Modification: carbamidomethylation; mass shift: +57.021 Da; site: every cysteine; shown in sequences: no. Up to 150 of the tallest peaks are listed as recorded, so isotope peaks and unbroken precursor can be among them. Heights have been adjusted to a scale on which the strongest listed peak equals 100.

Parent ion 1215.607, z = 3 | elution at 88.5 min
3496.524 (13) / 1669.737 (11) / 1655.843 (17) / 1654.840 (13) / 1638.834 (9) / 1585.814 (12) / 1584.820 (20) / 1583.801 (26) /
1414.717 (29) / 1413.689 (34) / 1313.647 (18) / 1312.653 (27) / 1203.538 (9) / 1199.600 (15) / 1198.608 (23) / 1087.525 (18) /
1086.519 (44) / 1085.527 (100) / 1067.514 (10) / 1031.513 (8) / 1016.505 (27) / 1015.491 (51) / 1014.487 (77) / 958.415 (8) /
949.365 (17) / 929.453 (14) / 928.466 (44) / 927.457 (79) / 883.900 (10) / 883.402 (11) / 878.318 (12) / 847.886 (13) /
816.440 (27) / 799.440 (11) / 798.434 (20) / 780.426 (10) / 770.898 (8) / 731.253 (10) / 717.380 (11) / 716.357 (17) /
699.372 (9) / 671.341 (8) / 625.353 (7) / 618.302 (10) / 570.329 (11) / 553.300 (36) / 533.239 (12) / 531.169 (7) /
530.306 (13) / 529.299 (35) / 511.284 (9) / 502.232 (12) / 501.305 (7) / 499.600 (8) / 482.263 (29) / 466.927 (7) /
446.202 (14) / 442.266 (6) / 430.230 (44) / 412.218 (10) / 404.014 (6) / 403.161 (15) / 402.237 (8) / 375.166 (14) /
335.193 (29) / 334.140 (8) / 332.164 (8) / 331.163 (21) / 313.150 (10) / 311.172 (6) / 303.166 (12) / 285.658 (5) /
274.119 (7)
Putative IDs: {"SSGVVVSTVAFDQDGDEALLAGLTNIASPNYAFTSK": "90%"}
Modifications: none | Molecular formula: C160H250N40O57 | Theoretical neutral mass: 3643.7894 Da | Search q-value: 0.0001 | Measured neutral mass: 3643.799 Da | Order not shown by the fragments: S1-V4, S7-T8, A10-L20, G22-L23, P29-N30, T34-K36
Labelled peaks: a4 = 303.166, b4-H2O = 313.150, b4 = 331.163, b4 isotope = 332.164, int AFD = 334.140, y3 = 335.193, int PNY = 375.166, a5 = 402.237, b5-H2O = 412.218, b5 = 430.230, int LTNI = 442.266, int PNYA = 446.202, y4 = 482.263, a6 = 501.305, b6-H2O = 511.284, b6 = 529.299, b6 isotope = 530.306, y5 = 553.300, b8-H2O = 699.372, y6 = 716.357, b8 = 717.380, b9-H2O = 798.434, b9-H2O isotope = 799.440, b9 = 816.440, y8 = 927.457, y8 isotope = 928.466, y9 = 1014.487, y9 isotope = 1015.491, y10-H2O = 1067.514, y10 = 1085.527, y11 = 1198.608, y12 = 1312.653, y12 isotope = 1313.647, y13 = 1413.689, y15 = 1583.801, y16 = 1654.840, y16 isotope = 1655.843

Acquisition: The digesting enzyme was trypsin. Fragmentation method: HCD.